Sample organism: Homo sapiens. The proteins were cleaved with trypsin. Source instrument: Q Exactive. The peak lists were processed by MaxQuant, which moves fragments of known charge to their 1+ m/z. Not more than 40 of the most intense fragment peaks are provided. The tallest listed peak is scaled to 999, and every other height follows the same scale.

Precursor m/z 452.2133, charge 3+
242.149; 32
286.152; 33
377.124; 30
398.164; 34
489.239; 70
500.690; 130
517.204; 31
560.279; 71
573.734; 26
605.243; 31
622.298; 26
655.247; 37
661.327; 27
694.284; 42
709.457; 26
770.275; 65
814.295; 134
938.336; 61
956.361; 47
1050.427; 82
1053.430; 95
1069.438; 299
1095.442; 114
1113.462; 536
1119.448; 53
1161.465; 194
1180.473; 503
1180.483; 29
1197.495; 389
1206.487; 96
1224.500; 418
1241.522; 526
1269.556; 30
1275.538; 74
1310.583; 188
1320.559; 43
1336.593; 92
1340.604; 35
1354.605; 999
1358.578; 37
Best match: LQIWDTAGQER and a potassium ion in place of a proton (+37.956 Da), position not fixed by the fragments (confidence 0.85)
Precursor neutral mass: 1353.618 Da
Peak identities:
b2	242.149
y2-H2O	286.152
y4	489.239
y8++	500.690
y5	560.279
y6	661.327
b5	694.284
y7	814.295
y9-H2O	1095.442
y9	1113.462
b10	1180.483
y10-NH3	1224.500
y10	1241.522
p	1354.605